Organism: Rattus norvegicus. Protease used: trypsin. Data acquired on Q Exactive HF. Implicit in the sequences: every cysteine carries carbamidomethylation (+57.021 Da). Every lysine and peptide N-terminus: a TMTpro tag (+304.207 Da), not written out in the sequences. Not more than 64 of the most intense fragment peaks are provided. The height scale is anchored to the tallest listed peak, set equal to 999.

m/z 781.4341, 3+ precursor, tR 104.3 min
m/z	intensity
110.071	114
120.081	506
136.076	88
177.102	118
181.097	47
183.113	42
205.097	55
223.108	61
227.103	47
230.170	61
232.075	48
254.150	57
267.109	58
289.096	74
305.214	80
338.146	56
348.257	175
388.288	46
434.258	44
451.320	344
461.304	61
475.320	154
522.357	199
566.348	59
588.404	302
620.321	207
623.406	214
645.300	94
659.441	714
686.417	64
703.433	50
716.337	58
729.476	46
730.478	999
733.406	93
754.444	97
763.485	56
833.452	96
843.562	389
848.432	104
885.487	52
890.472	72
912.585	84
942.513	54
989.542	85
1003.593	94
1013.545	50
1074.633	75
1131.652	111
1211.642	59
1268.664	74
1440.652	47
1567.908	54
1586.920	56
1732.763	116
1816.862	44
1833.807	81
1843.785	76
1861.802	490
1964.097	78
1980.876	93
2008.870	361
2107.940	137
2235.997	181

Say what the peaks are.
223.108 y2, 645.300 y6, 716.337 y7, 942.513 y9, 1013.545 y10, 1211.642 y12, 1268.664 y13, 475.320 b2, 588.404 b3, 659.441 b4, 730.478 b5, 843.562 b6, 1003.593 b7, 1074.633 b8, 1131.652 b9, 1964.097 b17, 205.097 y2-18, 232.075 internal CA, 267.109 internal HE, 289.096 internal CAG, 338.146 internal AHE, 110.071 immonium H, 120.081 immonium F, 305.214 whole tag

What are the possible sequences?
GLIAAICAGPTALLAHEVGFG
Match confidence: confident